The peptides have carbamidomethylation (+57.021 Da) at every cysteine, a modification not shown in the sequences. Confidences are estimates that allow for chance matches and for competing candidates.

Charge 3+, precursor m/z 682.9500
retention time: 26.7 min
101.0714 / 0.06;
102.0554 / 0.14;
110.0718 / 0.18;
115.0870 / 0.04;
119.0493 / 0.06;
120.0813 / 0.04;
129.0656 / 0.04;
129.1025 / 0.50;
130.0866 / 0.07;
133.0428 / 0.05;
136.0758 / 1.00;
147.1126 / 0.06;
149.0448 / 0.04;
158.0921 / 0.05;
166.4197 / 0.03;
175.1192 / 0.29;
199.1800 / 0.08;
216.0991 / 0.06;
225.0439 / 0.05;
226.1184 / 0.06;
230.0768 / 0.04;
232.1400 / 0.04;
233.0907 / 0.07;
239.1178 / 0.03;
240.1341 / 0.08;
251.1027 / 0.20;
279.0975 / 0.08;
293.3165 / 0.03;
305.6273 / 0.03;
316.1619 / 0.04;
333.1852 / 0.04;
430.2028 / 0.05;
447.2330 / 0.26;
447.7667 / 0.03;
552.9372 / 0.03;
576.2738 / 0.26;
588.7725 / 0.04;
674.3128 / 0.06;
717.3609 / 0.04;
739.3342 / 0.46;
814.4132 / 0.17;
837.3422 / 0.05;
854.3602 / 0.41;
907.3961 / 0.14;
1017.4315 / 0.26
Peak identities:
m/z 175.1192: y1
m/z 232.1400: y2
m/z 333.1852: y3
m/z 447.2330: y4
m/z 576.2738: y5
m/z 739.3342: y6
m/z 854.3602: y7
m/z 1017.4315: y8
m/z 158.0921: y1-17
m/z 316.1619: y3-17
m/z 430.2028: y4-17
m/z 837.3422: y7-17
m/z 240.1341: b2-18
m/z 102.0554: a1
m/z 216.0991: internal NT
m/z 230.0768: internal DN
m/z 251.1027: internal YD-28
m/z 279.0975: internal YD
m/z 136.0758: imm(Y)
Best candidate: EKEDNEEGVYDYENTGR (confidence 0.90)
Modifications: none
Formula: C84H123N23O37
Matched intensity: 65%
Observed mass: 2045.828 Da
Order not fixed by the main ion series: E1-V9

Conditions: Taxon: Homo sapiens. Sample conditions: material: primary fibroblasts; treatment: interleukin 1-beta; extract: cytoplasmic fraction; method: Q Exactive, data-dependent, label-free. The experiment used HCD for fragmentation.